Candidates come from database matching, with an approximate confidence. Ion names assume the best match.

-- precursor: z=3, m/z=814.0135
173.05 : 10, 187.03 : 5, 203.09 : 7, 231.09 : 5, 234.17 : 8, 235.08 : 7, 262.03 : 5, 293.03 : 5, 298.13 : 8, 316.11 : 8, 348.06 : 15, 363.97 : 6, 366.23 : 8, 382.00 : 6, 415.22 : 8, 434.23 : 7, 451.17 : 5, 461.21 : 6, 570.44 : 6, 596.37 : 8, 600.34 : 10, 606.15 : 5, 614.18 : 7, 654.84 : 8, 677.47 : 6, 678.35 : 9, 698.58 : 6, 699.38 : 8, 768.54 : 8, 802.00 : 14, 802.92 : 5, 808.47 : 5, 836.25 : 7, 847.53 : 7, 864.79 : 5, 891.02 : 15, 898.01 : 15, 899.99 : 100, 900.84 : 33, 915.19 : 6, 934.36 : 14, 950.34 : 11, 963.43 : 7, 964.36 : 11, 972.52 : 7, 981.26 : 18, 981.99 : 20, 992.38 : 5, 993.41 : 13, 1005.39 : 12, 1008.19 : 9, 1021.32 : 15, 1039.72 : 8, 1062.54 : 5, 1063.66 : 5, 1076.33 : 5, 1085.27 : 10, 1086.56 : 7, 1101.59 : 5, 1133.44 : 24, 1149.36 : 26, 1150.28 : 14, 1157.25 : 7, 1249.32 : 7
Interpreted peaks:
234.17 → y2 +SK
348.06 → y3 +N
963.43 → y8
802.00 → y13++
600.34 → y15+++ +PV
981.26 → y16++ +Y
187.03 → b2 +EG
316.11 → b3 +E
298.13 → b3-H2O
461.21 → b4-H2O
964.36 → b16-H2O++
891.02 → b15-H2O++ or y15-H2O++
899.99 → y15++ or b15++
Candidate peptides:
1. EGEYYPVEEDEHGTYFFNSK (prob. 90%)
Mods: none
Error: +0.3 ppm
Bond coverage: 8 of 19
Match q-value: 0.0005
Neutral mass: 2439.019 Da

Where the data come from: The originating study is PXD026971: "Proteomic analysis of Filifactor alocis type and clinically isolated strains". The analysed material came from Filifactor alocis. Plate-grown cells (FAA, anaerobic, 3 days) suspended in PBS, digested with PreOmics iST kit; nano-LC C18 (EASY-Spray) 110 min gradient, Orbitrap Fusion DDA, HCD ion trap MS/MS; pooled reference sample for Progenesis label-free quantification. Sample conditions: material: cells; medium: fastidious anaerobe agar; time: 3 days; extract: tryptic digest (PreOmics iST). Proteolytic enzyme: trypsin. Instrument: Orbitrap Fusion (fragmentation by HCD). Fragment tolerance: 0.5 m/z.